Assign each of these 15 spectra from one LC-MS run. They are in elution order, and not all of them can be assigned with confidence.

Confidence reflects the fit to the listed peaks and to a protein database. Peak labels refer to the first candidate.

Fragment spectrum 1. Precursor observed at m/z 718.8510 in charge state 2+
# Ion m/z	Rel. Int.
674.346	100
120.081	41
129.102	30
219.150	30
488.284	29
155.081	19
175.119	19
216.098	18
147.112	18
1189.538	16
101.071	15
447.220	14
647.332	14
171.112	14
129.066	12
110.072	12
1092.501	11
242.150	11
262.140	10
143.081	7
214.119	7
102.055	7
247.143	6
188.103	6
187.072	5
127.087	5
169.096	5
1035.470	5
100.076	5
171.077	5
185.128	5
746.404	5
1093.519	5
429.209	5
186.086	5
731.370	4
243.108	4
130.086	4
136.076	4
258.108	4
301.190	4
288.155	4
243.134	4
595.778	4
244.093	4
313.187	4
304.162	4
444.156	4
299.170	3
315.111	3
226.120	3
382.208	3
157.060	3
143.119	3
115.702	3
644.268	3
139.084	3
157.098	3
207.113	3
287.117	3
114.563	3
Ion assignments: 120.081 = immonium F; 129.102 = y1-H2O; 219.150 = a2; 147.112 = y1; 1189.538 = y11; 101.071 = immonium Q; 447.220 = y4; 647.332 = y6; 1092.501 = y10; 262.140 = y2; 102.055 = immonium E; 247.143 = b2; 1035.470 = y9; 746.404 = y7; 429.209 = y4-H2O; 130.086 = y1-NH3; 444.156 = internal PGC[Carbamidomethyl]E; 315.111 = internal PGC[Carbamidomethyl]; 644.268 = internal PGC[Carbamidomethyl]EVT
Best hit: VFPGC[Carbamidomethyl]EVTVGQDK picked at isotope +1, near certain, 99%
Modified residues: carbamidomethylation on C5; Calculated mass: 1434.6813 Da; Order taken from the database: V1-F2, C5-E6, T8-V9, G10-Q11

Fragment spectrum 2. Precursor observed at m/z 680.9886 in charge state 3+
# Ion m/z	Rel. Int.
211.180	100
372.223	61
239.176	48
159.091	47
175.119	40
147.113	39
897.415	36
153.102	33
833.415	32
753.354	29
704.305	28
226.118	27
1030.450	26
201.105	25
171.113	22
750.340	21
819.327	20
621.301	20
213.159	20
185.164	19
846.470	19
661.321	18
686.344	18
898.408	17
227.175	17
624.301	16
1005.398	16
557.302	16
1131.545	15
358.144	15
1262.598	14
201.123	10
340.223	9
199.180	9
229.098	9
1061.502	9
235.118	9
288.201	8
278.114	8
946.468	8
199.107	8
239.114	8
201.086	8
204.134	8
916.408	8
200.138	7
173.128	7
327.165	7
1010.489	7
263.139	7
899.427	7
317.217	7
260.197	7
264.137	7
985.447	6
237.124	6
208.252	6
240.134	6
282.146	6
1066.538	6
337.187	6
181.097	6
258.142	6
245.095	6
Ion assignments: 175.119 = y1; 897.415 = y7; 833.415 = y7-CH4SO; 753.354 = b7; 1030.450 = b9; 750.340 = y6; 621.301 = y5; 686.344 = y6-CH4SO; 898.408 = b8-H2O; 624.301 = b6; 557.302 = y5-CH4SO; 288.201 = y2; 239.114 = b2; 916.408 = b8; 1010.489 = y8; 240.134 = internal SVA-H2O; 258.142 = internal SVA
Best hit: THQSVAEYNIFEGM[Oxidation]ELR picked at isotope +1, near certain, 99%
Modified residues: oxidation on M14; Calculated mass: 2038.9418 Da; Order taken from the database: T1-H2, Q3-A6, G13-E15

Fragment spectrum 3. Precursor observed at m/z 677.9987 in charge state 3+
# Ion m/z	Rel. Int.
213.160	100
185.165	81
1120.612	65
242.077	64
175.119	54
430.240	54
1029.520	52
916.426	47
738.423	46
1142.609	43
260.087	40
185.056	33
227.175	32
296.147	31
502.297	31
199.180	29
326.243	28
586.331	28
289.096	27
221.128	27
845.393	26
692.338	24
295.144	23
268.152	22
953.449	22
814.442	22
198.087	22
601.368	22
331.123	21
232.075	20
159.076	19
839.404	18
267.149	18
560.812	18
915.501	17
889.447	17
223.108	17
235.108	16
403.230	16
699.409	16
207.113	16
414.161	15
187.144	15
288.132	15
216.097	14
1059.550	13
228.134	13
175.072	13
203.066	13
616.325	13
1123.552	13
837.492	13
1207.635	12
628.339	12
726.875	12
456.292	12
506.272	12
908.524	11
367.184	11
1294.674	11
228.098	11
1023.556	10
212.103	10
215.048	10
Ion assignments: 1120.612 = y10; 242.077 = b3-H2O; 175.119 = y1; 738.423 = y6; 260.087 = b3; 185.056 = b2-H2O; 502.297 = y4; 198.087 = internal SGA-H2O; 601.368 = y5; 331.123 = b4; 560.812 = y10 2+; 403.230 = y3; 414.161 = b5-H2O; 216.097 = internal SGA; 175.072 = a2; 203.066 = b2; 837.492 = y7; 1207.635 = y11; 726.875 = y14 2+; 908.524 = y8; 1294.674 = y12; 1023.556 = y9
Best hit: DSGATFSASSPDAVHVVLDR picked at isotope +1, near certain, 99%
Modified residues: none; Calculated mass: 2029.9705 Da; Order taken from the database: D1-S2, T5-F6, S7-A8, L18-D19

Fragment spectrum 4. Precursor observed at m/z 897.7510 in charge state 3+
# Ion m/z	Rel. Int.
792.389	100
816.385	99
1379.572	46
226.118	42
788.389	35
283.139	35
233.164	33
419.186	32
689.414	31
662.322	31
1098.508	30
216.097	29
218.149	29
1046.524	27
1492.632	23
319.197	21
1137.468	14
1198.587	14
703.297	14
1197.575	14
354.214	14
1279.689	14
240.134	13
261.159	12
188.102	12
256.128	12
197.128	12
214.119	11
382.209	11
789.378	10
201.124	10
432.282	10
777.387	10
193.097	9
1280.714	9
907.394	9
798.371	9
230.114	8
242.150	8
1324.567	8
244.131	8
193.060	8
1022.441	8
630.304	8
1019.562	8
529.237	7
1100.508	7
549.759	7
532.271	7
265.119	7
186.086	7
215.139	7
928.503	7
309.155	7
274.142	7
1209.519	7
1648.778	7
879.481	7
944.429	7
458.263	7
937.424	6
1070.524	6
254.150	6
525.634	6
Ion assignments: 792.389 = y6; 816.385 = b8; 1379.572 = y12; 788.389 = a8; 283.139 = internal PQG; 419.186 = y3; 1098.508 = b11; 1492.632 = y13; 1137.468 = y9; 1198.587 = b12 isotope; 703.297 = b7; 1197.575 = b12; 382.209 = internal PQGV; 798.371 = b8-H2O; 1022.441 = y8; 529.237 = b5; 549.759 = b11 2+; 532.271 = y4; 265.119 = b5 2+; 937.424 = y17 2+; 1070.524 = a11
Best hit: ARGEDSSLPQGVLGNADDDPYLRED picked at isotope +2, very likely, 90%
Modified residues: none; Calculated mass: 2688.2263 Da; Order taken from the database: A1-D5, P9-G11, G14-A16, P20-Y21, R23-D25

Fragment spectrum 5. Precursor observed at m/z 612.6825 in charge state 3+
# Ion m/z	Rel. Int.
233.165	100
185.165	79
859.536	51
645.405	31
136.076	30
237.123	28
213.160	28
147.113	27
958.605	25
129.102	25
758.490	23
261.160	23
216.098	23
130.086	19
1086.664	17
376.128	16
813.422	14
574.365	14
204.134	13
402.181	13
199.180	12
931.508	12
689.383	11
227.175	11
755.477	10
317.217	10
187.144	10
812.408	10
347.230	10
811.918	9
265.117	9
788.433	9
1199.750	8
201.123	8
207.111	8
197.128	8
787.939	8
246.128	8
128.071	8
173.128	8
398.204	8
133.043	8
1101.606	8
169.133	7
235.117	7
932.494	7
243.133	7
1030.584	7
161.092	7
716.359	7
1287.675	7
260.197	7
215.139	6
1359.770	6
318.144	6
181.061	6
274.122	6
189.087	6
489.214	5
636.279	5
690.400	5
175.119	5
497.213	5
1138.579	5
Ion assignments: 233.165 = a2; 859.536 = y8; 645.405 = y6; 147.113 = y1; 958.605 = y9; 129.102 = y1-H2O; 758.490 = y7; 261.160 = b2; 216.098 = internal SQ; 130.086 = y1-NH3; 1086.664 = y10; 376.128 = internal SQC[Carbamidomethyl]; 574.365 = y5; 204.134 = y2; 402.181 = internal QC[Carbamidomethyl]L; 317.217 = y3; 187.144 = internal TL-CO; 1199.750 = y11; 201.123 = internal LS; 197.128 = internal TL-H2O; 787.939 = y14 2+; 246.128 = internal C[Carbamidomethyl]L-CO; 173.128 = internal LS-CO; 133.043 = immonium C(cam); 215.139 = internal TL; 1359.770 = y12; 274.122 = internal C[Carbamidomethyl]L; 489.214 = internal LSQC[Carbamidomethyl]; 636.279 = b5
Best hit: FLSQC[Carbamidomethyl]LQVTLATRLGK picked at isotope +1, near certain, 99%
Modified residues: carbamidomethylation on C5; Calculated mass: 1834.0135 Da; Order taken from the database: F1-L2, S3-Q4, T12-R13

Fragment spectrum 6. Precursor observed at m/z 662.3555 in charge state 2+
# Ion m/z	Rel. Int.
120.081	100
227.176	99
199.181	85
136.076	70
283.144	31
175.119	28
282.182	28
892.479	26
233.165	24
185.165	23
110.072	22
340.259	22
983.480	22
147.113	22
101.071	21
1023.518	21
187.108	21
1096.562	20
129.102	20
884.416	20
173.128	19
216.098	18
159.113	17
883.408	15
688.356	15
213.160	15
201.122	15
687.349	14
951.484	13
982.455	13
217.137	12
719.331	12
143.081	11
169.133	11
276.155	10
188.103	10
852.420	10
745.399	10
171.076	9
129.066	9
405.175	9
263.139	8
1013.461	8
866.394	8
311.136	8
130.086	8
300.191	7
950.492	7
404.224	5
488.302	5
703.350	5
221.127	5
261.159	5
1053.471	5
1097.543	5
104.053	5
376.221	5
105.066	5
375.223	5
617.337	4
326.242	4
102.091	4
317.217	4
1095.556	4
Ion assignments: 120.081 = immonium F; 282.182 = b3-H2O; 892.479 = y7; 147.113 = y1; 101.071 = immonium Q; 1023.518 = y8; 187.108 = b2; 129.102 = y1-H2O; 159.113 = a2; 276.155 = y2; 405.175 = internal FEQ; 130.086 = y1-NH3; 300.191 = b3; 104.053 = immonium M; 375.223 = y3
Best hit: VSIMFEQLVEK picked at isotope +1, near certain, 99%
Modified residues: none; Calculated mass: 1321.6952 Da; Order taken from the database: V1-S2, F5-L8

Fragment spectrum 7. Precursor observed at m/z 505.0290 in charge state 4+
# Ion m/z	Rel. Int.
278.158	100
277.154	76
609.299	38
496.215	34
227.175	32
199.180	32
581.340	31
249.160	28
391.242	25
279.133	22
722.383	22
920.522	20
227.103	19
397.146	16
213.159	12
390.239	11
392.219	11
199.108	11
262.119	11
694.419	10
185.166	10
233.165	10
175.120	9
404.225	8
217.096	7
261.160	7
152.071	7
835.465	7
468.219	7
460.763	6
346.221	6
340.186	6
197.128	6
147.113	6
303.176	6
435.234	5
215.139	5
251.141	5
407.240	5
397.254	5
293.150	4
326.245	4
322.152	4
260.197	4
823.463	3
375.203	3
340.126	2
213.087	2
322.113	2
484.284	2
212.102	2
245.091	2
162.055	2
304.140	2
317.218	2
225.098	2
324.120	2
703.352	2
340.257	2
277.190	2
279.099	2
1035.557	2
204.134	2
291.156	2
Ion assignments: 609.299 = b6; 496.215 = b5; 581.340 = y5; 722.383 = b7; 920.522 = y8; 397.146 = b4; 694.419 = y6; 835.465 = b8; 468.219 = a5; 460.763 = y8 2+; 340.186 = internal PEL; 147.113 = y1; 435.234 = internal LPSH; 407.240 = internal HGVI; 397.254 = y3; 326.245 = internal VII; 322.152 = internal PSH; 260.197 = y2; 823.463 = y7; 375.203 = internal IFN; 340.126 = b3; 322.113 = b3-H2O; 484.284 = y4; 304.140 = internal PSH-H2O; 340.257 = internal III
Best hit: DSHGVIIIFNPELPSHLK picked at isotope +1, very likely, 95%
Modified residues: none; Calculated mass: 2015.0840 Da; Order taken from the database: D1-H3, F9-N10

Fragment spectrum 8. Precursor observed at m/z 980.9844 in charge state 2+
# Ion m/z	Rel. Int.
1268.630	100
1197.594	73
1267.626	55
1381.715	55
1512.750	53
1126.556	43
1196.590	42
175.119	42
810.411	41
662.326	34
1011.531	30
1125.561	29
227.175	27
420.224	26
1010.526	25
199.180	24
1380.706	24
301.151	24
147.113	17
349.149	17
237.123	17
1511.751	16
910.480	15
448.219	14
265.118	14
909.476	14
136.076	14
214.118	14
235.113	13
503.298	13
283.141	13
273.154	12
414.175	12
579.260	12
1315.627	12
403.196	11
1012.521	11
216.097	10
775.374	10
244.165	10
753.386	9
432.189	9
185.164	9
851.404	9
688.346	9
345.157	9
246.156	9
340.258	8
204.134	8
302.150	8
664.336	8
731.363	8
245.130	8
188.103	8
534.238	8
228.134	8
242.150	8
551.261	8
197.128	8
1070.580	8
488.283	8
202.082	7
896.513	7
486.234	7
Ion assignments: 1268.630 = y13 isotope; 1197.594 = y12 isotope; 1267.626 = y13; 1381.715 = y14 isotope; 1512.750 = y15 isotope; 1126.556 = y11 isotope; 1196.590 = y12; 175.119 = y1; 810.411 = y8; 1011.531 = y10 isotope; 1125.561 = y11; 420.224 = a5; 1010.526 = y10; 1380.706 = y14; 301.151 = internal SGGV; 349.149 = b4; 1511.751 = y15; 910.480 = y9 isotope; 448.219 = b5; 909.476 = y9; 136.076 = immonium Y; 214.118 = internal GGV; 503.298 = y5; 579.260 = b6; 753.386 = y7; 345.157 = internal GGVM; 246.156 = y2; 551.261 = a6; 202.082 = internal SGG
Best hit: FSGGVMLAADTVGSYGSLAR picked at isotope +2, near certain, 99%
Modified residues: none; Calculated mass: 1957.9568 Da; Order taken from the database: F1-G4, S14-Y15, G16-L18

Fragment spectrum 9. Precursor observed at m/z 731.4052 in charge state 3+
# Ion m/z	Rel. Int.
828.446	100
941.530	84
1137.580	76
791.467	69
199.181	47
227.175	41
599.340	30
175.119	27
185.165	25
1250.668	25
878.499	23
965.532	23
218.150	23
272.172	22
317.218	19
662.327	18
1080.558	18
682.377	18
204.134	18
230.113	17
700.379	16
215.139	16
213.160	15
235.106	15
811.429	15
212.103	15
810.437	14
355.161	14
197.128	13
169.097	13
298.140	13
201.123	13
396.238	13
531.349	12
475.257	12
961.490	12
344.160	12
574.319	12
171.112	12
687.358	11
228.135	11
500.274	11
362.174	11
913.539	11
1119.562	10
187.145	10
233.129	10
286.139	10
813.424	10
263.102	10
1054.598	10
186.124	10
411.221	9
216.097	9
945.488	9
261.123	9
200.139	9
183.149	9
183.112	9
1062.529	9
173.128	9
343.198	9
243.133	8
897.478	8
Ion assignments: 828.446 = b7; 941.530 = b8; 1137.580 = y11; 791.467 = y7; 199.181 = internal IL-CO; 227.175 = internal IL; 599.340 = b5; 185.165 = internal LV-CO; 1250.668 = y12; 878.499 = y8; 965.532 = y9; 218.150 = y2; 317.218 = y3; 1080.558 = y10; 682.377 = y13 2+; 230.113 = internal TQ; 215.139 = internal TL; 213.160 = internal LV; 212.103 = internal TQ-H2O; 810.437 = b7-H2O; 197.128 = internal TL-H2O; 201.123 = y2-NH3; 396.238 = y7 2+; 531.349 = y5; 475.257 = internal PYTL; 344.160 = internal PYT-H2O; 171.112 = internal LG; 500.274 = b4; 362.174 = internal PYT; 913.539 = a8; 1119.562 = y11-H2O; 187.145 = internal TL-CO; 233.129 = internal PY-CO; 286.139 = internal LGD; 261.123 = internal PY; 200.139 = y2-H2O; 343.198 = internal TQI; 243.133 = internal LE
Best hit: KLEEVTQILGDSSPYTLVAK picked at isotope +1, near certain, 99%
Modified residues: none; Calculated mass: 2190.1784 Da; Order taken from the database: K1-E4, T6-Q7, P14-Y15, T16-L17, A19-K20

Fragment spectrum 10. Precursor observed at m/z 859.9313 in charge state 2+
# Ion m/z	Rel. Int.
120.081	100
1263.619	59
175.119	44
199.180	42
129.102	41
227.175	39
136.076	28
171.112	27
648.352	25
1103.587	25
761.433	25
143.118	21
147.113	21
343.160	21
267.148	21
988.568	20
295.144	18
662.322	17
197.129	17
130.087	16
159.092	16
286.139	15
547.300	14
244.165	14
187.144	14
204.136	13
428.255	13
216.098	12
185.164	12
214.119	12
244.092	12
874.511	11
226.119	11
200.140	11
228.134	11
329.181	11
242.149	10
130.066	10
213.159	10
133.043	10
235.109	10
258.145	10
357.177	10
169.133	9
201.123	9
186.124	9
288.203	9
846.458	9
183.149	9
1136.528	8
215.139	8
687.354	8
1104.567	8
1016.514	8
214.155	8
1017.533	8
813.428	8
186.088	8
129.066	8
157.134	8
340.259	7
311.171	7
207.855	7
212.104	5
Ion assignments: 1263.619 = y10; 175.119 = y1; 171.112 = b2; 648.352 = y5; 1103.587 = y9; 761.433 = y6; 143.118 = a2; 343.160 = b4; 988.568 = y8; 286.139 = b3; 547.300 = y4; 244.092 = internal AN[Deamidated]G; 874.511 = y7; 133.043 = immonium C(cam); 258.145 = a3; 357.177 = internal AN[Deamidated]GI; 288.203 = y2
Best hit: VAN[Deamidated]GIC[Carbamidomethyl]DNLLTC[Carbamidomethyl]VIR, near certain, 99%
Modified residues: deamidation on N3, carbamidomethylation on C6 and carbamidomethylation on C12; Calculated mass: 1717.8491 Da; Order taken from the database: V1-A2, C12-V13

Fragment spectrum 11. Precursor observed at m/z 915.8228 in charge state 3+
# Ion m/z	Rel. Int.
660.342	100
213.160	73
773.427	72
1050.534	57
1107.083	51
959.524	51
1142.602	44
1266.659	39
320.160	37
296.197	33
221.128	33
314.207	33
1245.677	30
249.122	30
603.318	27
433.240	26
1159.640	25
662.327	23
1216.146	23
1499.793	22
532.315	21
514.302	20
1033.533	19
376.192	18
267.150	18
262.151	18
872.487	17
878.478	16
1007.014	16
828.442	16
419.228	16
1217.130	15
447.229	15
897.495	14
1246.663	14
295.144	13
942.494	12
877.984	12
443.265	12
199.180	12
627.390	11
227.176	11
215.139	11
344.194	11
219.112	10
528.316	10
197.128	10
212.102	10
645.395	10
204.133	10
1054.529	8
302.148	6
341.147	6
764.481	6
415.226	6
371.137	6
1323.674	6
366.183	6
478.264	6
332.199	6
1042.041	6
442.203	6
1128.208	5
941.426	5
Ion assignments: 660.342 = y8; 213.160 = b2; 773.427 = y9; 1050.534 = y21 2+; 1107.083 = y22 2+; 959.524 = y11; 1142.602 = y23 2+; 1266.659 = y25 2+; 320.160 = internal TFA; 296.197 = b3-H2O; 221.128 = internal TF-CO; 314.207 = b3; 1245.677 = b11; 249.122 = internal TF; 603.318 = y7; 433.240 = internal LTFA; 1159.640 = y13; 1216.146 = y24 2+; 1499.793 = y16; 532.315 = b5; 514.302 = b5-H2O; 376.192 = y4; 262.151 = y2; 872.487 = y10; 878.478 = y18 2+ isotope; 1007.014 = y20 2+; 828.442 = y17 2+; 419.228 = internal FALS; 447.229 = y5; 942.494 = y19 2+; 877.984 = y18 2+; 443.265 = b4-H2O; 627.390 = b6-H2O; 215.139 = internal LT; 219.112 = internal FA; 197.128 = internal LT-H2O; 645.395 = b6; 302.148 = y3-NH3; 341.147 = internal PQD; 332.199 = internal FAL; 1042.041 = y21-NH3 2+
Best hit: VLTFALSEEVRPQDTVSVIGGVAGGSR picked at isotope +1, near certain, 99%
Modified residues: none; Calculated mass: 2743.4505 Da; Order taken from the database: V1-L2, P12-D14, T15-V16, G21-V22, S26-R27

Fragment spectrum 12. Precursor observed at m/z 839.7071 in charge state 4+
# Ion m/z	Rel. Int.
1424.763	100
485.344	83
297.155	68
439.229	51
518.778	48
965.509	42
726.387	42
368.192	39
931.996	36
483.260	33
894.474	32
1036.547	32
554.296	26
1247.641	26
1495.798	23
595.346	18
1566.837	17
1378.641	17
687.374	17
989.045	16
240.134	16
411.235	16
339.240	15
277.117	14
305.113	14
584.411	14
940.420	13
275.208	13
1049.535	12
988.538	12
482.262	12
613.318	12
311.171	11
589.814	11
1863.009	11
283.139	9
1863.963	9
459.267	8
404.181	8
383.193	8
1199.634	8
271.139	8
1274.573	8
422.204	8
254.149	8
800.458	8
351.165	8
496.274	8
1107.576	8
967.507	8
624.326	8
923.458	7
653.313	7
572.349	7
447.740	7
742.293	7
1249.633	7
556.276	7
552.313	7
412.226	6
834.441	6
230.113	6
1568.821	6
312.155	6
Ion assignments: -
Best hit: unidentified

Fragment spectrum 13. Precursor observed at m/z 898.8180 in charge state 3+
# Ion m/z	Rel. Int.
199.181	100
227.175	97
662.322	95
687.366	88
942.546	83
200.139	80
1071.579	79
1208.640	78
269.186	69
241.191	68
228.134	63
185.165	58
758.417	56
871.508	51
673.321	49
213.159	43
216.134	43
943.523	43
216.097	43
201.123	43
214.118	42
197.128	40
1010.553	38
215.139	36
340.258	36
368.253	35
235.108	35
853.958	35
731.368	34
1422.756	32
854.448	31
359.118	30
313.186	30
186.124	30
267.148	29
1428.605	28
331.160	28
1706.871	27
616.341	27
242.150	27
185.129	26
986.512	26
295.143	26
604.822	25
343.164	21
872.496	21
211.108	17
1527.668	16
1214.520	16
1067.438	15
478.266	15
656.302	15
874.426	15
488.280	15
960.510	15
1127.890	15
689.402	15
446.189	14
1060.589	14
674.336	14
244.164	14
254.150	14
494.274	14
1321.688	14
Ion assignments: 687.366 = y6; 942.546 = y9; 1071.579 = y10; 1208.640 = y11; 228.134 = internal AGV; 758.417 = y7; 871.508 = y8; 673.321 = b6; 216.134 = b2; 214.118 = internal AAA; 1010.553 = y20 2+; 853.958 = y17 2+; 1422.756 = y13; 359.118 = internal DDQ; 331.160 = b3; 616.341 = y5; 242.150 = internal IGA; 986.512 = b9; 604.822 = y11 2+; 343.164 = internal DQV; 446.189 = b4
Best hit: SKDDQVTVIGAGVTLHEALAAAEQLR picked at isotope +2, near certain, 99%
Modified residues: none; Calculated mass: 2691.4192 Da; Order taken from the database: S1-K2, Q5-V6, T7-I9, G10-V13, T14-L15, A22-R26

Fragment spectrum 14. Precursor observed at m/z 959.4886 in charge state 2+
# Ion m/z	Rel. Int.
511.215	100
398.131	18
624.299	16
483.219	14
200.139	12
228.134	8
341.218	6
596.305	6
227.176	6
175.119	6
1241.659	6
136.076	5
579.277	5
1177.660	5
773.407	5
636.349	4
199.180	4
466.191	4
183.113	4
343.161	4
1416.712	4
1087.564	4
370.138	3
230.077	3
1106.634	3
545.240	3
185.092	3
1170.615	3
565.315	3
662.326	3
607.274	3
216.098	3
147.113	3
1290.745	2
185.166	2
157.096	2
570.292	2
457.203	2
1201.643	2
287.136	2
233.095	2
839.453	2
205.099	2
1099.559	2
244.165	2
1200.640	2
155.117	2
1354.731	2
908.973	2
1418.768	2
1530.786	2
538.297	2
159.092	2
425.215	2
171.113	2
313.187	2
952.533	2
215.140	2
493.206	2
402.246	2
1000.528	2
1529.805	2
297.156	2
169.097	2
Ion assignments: 175.119 = y1; 1241.659 = y11; 136.076 = immonium Y; 1177.660 = y11-CH4SO; 545.240 = b6-H2O; 1170.615 = y10; 1290.745 = y12-CH4SO; 233.095 = b2; 839.453 = y7; 205.099 = a2; 1354.731 = y12; 538.297 = y4; 425.215 = y3; 952.533 = y8
Best hit: TMTTGAIAAM[Oxidation]LSTILYSR picked at isotope +1, very likely, 90%
Modified residues: oxidation on M10; Calculated mass: 1915.9747 Da; Order taken from the database: T1-M2, T3-A6, A9-M10, S12-I14, Y16-S17

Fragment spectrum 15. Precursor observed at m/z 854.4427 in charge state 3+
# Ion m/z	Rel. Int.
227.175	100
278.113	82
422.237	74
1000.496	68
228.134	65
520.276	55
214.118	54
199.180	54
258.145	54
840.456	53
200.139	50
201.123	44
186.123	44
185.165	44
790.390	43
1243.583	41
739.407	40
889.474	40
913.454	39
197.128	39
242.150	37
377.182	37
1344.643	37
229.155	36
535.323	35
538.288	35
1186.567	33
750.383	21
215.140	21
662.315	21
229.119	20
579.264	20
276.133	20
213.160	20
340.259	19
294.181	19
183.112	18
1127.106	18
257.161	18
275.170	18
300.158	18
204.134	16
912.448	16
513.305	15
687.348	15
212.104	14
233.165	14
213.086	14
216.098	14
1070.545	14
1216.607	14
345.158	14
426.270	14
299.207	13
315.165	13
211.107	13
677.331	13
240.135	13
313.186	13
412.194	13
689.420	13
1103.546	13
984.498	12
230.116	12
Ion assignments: 278.113 = b2; 422.237 = y3; 1000.496 = y8; 228.134 = internal IGG; 214.118 = internal GGV; 258.145 = y2-NH3; 840.456 = y7; 1243.583 = y10; 739.407 = y6; 889.474 = b8; 377.182 = b3; 1344.643 = y11; 535.323 = y4; 1186.567 = y9; 257.161 = y2-H2O; 275.170 = y2; 345.158 = internal TGW; 315.165 = internal GGVT; 677.331 = b6
Best hit: YNVATQLVIGGVTGWC[Carbamidomethyl]TGFIFQK picked at isotope +2, near certain, 99%
Modified residues: carbamidomethylation on C16; Calculated mass: 2558.2992 Da; Order taken from the database: Y1-N2, A4-Q6, L7-V8, I9-V12, G18-F19, Q22-K23

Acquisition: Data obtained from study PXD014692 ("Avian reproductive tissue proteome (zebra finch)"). Sample species: Taeniopygia guttata. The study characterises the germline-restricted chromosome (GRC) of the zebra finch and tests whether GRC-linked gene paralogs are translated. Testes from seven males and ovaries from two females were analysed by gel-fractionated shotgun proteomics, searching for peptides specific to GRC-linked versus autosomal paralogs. Sample conditions: run type: fraction series; extract: RIPA buffer protein extract, SDS-PAGE in-gel tryptic digest. Peptides were generated by digestion with trypsin. Note that the data were acquired on Q Exactive with HCD fragmentation.